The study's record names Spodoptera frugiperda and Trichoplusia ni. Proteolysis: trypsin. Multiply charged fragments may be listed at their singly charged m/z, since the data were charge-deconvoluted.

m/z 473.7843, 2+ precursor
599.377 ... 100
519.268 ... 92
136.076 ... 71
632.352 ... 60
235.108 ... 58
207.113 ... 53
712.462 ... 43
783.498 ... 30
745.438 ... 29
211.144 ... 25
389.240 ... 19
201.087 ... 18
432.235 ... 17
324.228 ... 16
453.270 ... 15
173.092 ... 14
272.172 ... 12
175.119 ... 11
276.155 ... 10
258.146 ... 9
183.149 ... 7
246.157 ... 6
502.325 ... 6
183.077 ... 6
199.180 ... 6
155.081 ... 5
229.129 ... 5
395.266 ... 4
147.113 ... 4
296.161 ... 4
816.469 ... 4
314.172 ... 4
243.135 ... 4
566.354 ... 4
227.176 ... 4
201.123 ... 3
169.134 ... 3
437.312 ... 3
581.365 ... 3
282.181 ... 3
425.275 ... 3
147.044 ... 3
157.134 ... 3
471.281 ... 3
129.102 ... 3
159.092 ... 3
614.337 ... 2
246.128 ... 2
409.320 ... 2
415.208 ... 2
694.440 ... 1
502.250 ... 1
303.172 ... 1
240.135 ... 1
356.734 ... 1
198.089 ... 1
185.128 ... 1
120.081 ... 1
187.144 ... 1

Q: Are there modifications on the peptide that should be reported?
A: No modification to report.

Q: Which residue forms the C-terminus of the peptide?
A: K = lysine.

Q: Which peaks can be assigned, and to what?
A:
y5 599.377
imm. Y 136.076
b2 235.108
a2 207.113
y6 712.462
y7 783.498
int LP 211.144
y3 389.240
int LPL 324.228
int PLIE 453.270
y2 276.155
y2-H2O 258.146
int LP-CO 183.149
y4 502.325
int LI-CO 199.180
int ALPL 395.266
y1 147.113
int IE 243.135
int LI 227.176
int LPLI 437.312
y5-H2O 581.365
int ALP 282.181
int AL-CO 157.134
y1-H2O 129.102
y6^2 356.734
int AL 185.128

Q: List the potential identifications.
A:
* YALPLIEK, probability 0.99

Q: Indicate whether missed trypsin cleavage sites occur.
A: Zero missed sites.

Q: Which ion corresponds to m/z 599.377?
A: The peak at m/z 599.377 is assigned to y5, which represents the last 5 residues (PLIEK), charge 1+.

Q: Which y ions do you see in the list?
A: y1, y2, y3, y4, y5, y6 and y7.